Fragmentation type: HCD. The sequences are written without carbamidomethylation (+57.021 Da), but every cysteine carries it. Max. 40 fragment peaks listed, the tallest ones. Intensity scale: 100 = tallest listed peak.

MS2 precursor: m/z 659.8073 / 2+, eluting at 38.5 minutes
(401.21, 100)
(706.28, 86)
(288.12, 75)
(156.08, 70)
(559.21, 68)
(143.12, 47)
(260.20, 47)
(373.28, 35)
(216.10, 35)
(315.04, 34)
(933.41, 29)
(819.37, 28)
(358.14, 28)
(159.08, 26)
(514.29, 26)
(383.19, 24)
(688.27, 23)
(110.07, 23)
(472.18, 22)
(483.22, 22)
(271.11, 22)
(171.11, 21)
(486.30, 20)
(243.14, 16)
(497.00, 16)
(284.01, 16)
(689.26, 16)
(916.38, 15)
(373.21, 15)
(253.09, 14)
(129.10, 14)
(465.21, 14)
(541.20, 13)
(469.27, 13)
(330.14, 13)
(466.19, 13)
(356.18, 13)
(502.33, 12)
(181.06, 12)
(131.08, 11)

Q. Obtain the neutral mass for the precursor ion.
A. The m/z less the proton mass (1.00728), all multiplied by 2, is 1317.600 Da.

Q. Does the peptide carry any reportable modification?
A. None.

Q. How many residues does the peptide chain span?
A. Number of residues: 12.

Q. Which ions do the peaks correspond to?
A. 156.08 (y1 +H), 271.11 (y2 +D), 358.14 (y3 +S), 472.18 (y4 +N), 559.21 (y5 +S), 706.28 (y6 +F), 819.37 (y7 +L), 933.41 (y8 +N), 171.11 (b2 +GL), 253.09 (y2-H2O), 541.20 (y5-H2O), 688.27 (y6-H2O), 689.26 (y6-NH3), 916.38 (y8-NH3), 483.22 (b5-NH3), 143.12 (a2), 216.10 (SQ internal), 330.14 (SQN internal), 110.07 (Imm-H)

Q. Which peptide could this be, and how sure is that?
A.
#1 GLSQNLFSNSDH, 99%

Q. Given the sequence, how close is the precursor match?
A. The m/z should be 659.8047 in theory, so the error is +3.9 ppm.

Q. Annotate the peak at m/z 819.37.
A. Ion: y7. m/z: 819.37. Corresponds to the last 7 residues (LFSNSDH), charge 1+.

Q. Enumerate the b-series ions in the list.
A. b2.

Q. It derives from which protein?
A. Spindle assembly abnormal protein 6 homolog (SASS6, Q6UVJ0), residues 613 to 624.